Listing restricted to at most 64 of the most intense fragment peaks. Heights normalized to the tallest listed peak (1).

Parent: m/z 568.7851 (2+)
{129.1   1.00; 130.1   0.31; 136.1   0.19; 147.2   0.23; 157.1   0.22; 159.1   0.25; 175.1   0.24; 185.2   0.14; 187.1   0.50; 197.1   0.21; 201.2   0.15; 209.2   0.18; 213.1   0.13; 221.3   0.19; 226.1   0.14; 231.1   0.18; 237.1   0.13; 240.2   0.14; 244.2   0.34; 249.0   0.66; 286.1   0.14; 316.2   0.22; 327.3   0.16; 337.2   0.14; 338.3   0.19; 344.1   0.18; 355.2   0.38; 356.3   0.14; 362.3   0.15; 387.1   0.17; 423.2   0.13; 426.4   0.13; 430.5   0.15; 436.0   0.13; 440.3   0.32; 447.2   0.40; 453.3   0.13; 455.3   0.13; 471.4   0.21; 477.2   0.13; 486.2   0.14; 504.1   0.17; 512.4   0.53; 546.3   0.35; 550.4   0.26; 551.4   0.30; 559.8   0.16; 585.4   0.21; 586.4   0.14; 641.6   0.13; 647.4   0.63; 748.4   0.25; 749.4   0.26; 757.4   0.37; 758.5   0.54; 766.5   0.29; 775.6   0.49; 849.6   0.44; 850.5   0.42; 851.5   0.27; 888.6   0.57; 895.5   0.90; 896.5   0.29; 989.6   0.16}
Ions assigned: y1-H2O = 129.1, b2 = 249.0, y6 = 647.4, y8 = 888.6, y7 = 775.6, y4 = 447.2, y5 = 546.3, y1 = 147.2, b2-H2O = 231.1, b3-H2O = 344.1, y9 = 989.6, prec-H2O++ = 559.8, b3 = 362.3
Proposed peptides:
1) M[Oxidation]TIQTVGNEK (confident)
Elemental formula: C46H81N13O18S
Error: +1.2 ppm
Cleavages seen: 7 of 9
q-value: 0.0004
From protein: Acetolactate synthase small subunit (ilvH, P57320)
Precursor neutral mass: 1135.556 Da
Residues the ladder does not order: G7-E9

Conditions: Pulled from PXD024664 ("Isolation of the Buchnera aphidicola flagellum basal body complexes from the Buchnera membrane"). Species: Buchnera aphidicola str. APS (Acyrthosiphon pisum). The sample: strain: APS (symbiont of Acyrthosiphon pisum); material: Buchnera cells isolated from pea aphids; host: Acyrthosiphon pisum line LSR1, 4th instar. Digest: trypsin. Instrument | Orbitrap Fusion. Fragment m/z values are accurate only to about 0.5.